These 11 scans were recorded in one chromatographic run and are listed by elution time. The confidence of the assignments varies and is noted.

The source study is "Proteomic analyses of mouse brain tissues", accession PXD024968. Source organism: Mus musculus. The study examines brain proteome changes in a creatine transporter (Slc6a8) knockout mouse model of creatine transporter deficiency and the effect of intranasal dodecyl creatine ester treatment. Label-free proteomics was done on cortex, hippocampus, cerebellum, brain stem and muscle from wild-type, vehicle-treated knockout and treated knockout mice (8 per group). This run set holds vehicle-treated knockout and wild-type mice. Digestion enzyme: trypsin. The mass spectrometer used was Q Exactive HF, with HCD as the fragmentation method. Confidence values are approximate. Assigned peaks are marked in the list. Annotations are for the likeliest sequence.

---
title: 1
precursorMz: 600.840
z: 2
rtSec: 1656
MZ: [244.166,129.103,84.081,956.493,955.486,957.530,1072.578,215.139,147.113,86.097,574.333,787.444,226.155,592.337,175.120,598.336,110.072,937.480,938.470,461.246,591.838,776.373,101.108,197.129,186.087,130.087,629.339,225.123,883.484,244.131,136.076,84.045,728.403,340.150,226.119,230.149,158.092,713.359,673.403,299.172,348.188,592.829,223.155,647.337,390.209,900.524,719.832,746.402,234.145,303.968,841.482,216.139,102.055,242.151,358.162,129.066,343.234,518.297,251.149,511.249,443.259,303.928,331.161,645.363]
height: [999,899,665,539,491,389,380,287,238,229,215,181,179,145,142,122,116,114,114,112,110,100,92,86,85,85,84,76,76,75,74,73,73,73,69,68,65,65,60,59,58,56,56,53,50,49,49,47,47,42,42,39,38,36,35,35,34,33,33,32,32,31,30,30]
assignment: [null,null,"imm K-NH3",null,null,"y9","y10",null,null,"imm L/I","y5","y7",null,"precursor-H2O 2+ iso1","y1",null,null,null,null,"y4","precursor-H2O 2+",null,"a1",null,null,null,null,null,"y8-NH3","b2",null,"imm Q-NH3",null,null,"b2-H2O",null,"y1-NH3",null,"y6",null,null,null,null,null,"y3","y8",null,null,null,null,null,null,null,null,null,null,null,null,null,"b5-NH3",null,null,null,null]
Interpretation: KN(deam)GINVIASQR
Probability: 0.99
Share of listed intensity explained: 35%; Bonds covered: 9 of 10; Residues the ladder does not order: S9-Q10

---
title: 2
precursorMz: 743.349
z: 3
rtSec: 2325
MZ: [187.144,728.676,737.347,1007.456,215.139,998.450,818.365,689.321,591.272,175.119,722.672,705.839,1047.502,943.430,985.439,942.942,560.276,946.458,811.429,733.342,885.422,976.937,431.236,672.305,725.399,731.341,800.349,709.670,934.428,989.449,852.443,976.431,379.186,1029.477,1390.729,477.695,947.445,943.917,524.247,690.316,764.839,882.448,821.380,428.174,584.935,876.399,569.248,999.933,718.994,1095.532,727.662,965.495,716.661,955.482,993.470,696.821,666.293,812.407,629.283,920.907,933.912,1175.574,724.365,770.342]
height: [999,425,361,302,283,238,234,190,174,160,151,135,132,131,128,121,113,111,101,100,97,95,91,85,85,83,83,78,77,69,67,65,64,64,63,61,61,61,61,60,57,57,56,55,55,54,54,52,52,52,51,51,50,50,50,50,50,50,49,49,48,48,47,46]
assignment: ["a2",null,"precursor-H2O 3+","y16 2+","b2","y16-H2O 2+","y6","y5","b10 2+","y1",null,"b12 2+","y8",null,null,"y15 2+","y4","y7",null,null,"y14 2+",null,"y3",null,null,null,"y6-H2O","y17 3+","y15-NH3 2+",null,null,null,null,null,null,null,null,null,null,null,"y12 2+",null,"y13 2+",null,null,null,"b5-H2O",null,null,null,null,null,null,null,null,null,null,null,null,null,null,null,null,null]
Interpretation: TLEDQLSEVKTKEEEQQR, carrying a calcium ion in place of two protons (+37.947 Da) at an undetermined site
Probability: 0.90

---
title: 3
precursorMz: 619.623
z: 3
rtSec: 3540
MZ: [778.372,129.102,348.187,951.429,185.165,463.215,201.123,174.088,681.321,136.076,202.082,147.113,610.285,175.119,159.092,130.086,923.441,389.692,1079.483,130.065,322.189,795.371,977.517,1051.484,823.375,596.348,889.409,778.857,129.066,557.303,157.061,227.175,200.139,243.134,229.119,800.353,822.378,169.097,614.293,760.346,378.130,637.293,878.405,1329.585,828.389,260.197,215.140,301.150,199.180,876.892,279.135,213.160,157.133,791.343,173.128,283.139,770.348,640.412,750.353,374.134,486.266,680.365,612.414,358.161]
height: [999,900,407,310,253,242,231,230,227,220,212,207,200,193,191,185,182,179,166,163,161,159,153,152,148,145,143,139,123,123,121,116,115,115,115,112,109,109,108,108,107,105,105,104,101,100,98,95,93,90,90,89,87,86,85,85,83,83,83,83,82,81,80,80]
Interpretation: none found

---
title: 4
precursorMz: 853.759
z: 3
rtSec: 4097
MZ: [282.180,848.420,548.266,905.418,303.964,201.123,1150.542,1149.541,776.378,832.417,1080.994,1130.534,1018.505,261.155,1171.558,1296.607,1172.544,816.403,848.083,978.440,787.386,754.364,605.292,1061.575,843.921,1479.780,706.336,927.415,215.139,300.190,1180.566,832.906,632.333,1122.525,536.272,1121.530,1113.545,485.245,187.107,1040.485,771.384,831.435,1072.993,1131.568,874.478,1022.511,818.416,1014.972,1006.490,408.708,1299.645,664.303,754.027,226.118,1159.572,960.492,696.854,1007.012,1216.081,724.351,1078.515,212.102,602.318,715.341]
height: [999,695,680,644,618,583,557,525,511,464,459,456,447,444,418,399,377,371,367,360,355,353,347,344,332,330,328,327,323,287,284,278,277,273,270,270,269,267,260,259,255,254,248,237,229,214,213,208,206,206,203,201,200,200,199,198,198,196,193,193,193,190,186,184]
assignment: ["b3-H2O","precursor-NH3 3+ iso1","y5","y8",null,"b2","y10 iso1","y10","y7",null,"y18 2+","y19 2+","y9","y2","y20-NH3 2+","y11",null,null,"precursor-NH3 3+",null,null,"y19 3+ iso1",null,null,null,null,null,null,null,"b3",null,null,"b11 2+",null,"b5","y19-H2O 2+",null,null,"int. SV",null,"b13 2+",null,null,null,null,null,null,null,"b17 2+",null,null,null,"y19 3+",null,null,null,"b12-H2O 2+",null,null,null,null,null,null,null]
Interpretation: LSVVDQEKVDKFMIELDGTENK with a sodium ion in place of a proton (+21.982 Da) (unlocalised)
Probability: 0.90

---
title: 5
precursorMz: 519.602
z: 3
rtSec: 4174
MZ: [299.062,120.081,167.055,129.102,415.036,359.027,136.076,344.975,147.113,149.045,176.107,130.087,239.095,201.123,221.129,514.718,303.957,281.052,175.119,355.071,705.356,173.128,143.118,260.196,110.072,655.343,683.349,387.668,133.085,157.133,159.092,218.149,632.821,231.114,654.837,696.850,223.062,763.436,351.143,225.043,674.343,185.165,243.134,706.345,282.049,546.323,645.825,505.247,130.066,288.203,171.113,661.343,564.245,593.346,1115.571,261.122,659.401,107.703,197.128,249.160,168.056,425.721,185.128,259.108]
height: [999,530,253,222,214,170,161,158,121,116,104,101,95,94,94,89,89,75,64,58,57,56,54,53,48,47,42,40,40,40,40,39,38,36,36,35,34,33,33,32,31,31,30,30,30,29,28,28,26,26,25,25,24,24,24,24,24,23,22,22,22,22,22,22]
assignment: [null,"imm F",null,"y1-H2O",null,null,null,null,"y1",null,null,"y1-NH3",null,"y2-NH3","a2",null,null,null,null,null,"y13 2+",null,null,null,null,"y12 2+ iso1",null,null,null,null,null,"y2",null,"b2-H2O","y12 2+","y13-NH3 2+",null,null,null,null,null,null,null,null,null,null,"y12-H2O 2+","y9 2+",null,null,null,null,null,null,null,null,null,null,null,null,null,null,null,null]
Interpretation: FTSIVDTPEVVLAK with a calcium ion in place of two protons (+37.947 Da); the site is not settled
Probability: 0.40

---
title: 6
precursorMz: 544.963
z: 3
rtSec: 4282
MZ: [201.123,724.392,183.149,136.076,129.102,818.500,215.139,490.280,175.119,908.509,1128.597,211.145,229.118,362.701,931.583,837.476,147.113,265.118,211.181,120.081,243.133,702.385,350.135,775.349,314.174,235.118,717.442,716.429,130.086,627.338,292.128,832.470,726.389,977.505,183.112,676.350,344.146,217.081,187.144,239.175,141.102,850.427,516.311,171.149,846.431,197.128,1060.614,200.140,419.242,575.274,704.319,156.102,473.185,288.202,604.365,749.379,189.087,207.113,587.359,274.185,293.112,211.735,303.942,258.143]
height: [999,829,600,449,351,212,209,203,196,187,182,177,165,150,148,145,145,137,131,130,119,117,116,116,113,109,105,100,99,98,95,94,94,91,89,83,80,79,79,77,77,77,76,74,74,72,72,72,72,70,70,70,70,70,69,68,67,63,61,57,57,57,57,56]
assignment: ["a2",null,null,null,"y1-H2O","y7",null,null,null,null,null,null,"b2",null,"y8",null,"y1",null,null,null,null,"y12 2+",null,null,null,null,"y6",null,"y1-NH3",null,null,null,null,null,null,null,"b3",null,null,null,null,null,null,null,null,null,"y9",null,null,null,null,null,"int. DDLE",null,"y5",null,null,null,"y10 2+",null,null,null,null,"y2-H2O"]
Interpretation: DIDDLELTLTKVEK selected as M+1
Probability: 0.99
Share of listed intensity explained: 29%; Bonds covered: 9 of 13; Residues the ladder does not order: D1-I2, T10-E13

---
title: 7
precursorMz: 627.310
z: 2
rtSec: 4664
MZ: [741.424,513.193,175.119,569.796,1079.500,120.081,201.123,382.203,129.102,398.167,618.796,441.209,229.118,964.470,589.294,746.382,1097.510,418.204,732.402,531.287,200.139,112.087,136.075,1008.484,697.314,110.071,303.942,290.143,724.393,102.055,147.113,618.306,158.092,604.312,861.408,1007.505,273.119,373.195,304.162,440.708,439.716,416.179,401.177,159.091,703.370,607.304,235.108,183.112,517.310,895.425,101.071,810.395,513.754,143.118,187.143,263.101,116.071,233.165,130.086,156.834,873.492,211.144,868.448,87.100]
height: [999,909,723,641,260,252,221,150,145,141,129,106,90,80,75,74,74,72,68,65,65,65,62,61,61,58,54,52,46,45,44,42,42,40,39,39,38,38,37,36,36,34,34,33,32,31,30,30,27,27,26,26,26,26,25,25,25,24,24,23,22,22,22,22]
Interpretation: unknown

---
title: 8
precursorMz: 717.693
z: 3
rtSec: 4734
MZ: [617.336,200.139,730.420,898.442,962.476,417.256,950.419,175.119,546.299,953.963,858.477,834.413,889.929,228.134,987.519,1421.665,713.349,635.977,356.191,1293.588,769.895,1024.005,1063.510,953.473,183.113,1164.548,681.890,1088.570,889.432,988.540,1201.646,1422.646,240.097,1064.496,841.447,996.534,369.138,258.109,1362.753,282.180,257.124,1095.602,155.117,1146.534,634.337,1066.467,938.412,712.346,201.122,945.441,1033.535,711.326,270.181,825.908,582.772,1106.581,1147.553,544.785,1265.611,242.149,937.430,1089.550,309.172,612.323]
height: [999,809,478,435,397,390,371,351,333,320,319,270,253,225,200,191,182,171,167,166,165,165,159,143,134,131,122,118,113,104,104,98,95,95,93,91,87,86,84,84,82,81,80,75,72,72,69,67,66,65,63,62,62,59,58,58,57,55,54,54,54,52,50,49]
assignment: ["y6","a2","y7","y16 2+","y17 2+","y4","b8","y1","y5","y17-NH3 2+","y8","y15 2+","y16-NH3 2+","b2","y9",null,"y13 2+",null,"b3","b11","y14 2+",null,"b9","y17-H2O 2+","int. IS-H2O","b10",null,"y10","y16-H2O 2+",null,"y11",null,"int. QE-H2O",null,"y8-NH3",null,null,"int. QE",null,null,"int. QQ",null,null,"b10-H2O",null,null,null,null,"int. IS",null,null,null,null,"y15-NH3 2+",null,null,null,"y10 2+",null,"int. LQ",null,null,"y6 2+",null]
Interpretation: NLQQEISDLTEQIAEGGKR with a sodium ion in place of a proton (+21.982 Da) (unlocalised)
Probability: 0.90

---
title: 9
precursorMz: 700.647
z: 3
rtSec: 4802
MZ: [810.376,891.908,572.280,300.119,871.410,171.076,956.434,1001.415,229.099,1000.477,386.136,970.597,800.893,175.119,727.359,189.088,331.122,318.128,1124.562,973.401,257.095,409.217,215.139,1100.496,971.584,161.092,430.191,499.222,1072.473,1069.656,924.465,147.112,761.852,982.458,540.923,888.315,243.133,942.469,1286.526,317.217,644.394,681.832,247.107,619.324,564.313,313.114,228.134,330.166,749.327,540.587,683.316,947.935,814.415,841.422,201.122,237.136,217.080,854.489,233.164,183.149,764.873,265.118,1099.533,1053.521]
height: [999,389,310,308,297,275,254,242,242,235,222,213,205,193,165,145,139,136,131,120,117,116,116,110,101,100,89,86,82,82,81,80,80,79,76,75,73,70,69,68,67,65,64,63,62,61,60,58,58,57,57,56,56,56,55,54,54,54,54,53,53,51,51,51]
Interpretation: none found

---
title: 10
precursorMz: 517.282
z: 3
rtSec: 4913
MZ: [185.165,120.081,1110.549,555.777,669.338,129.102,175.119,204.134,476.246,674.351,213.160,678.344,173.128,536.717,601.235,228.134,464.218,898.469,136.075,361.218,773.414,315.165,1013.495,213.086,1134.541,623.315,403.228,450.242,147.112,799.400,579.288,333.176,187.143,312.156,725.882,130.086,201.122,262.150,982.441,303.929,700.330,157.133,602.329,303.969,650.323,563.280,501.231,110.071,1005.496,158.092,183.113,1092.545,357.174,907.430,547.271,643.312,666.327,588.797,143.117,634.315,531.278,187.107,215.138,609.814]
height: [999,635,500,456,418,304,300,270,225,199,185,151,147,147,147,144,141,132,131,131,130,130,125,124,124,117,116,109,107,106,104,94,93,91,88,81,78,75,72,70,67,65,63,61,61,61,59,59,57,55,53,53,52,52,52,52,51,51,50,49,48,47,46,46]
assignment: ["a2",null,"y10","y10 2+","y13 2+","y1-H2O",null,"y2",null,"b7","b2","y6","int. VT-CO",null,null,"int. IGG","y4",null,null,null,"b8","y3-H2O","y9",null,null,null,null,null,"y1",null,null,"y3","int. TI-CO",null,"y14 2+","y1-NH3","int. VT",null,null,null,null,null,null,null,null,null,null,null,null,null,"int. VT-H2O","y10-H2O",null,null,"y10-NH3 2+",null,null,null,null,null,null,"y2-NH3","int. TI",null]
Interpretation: VIGGLPDVVTIMEGK, carrying a sodium ion in place of a proton (+21.982 Da) at an undetermined site
Probability: 0.90

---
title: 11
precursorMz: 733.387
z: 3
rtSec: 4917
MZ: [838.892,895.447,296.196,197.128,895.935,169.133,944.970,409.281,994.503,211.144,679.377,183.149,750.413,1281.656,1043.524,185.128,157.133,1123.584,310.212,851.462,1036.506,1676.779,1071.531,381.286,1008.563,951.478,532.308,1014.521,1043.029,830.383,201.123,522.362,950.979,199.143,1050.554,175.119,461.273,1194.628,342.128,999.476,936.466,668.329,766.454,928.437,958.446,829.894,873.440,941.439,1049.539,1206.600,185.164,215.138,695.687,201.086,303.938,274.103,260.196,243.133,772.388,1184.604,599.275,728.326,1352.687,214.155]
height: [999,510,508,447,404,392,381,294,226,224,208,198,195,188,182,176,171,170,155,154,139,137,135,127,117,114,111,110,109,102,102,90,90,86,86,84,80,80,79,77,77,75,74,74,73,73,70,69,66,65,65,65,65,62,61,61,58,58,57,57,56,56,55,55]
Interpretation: no reliable match